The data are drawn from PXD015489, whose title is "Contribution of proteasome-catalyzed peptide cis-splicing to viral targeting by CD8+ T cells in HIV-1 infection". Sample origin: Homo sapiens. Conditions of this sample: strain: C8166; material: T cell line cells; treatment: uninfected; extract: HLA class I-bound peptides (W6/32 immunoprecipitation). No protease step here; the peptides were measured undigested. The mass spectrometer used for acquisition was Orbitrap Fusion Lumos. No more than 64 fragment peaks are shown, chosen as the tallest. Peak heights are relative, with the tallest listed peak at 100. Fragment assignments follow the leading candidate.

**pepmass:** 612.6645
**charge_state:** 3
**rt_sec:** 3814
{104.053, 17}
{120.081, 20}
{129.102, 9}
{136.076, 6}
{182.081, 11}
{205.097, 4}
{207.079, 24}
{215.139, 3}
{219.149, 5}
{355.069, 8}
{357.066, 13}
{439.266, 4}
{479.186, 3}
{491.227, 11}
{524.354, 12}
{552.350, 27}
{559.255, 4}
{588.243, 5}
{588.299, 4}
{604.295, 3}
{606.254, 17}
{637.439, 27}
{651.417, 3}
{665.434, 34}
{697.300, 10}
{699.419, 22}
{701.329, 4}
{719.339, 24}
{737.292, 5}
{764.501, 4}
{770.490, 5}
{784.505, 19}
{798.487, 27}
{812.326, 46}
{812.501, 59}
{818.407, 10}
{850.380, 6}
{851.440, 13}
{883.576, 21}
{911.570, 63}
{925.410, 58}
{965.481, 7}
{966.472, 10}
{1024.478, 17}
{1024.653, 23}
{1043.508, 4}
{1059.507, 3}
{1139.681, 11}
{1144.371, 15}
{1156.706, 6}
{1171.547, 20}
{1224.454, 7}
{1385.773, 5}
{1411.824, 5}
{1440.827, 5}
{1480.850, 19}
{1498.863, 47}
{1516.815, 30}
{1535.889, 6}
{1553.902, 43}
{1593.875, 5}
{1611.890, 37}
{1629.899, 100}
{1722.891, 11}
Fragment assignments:
  104.053 immonium M
  120.081 immonium F
  207.079 y(2)
  439.266 internal PKNV
  524.354 a(5)
  552.350 b(5)
  637.439 a(6)
  665.434 b(6)
  697.300 y(7)
  699.419 internal PKNVIF
  784.505 a(7)
  812.326 y(8)
  812.501 b(7)
  883.576 a(8)
  911.570 b(8)
  925.410 y(9)
  1024.478 y(10)
  1024.653 b(9)
  1139.681 b(10)
  1171.547 y(11)
  1411.824 b(13)
  1480.850 b(14)-H2O
  1498.863 b(14)
  1611.890 b(15)-H2O
  1629.899 b(15)
  1722.891 y(16)
Sequences that fit: {"IPKNVIFVIDKSGSMMG": 0.99}
PTMs: none; Molecular formula: C82H138N20O23S2; Intensity explained: 68%; Order taken from the database: P2-V5, K11-G13, M16-G17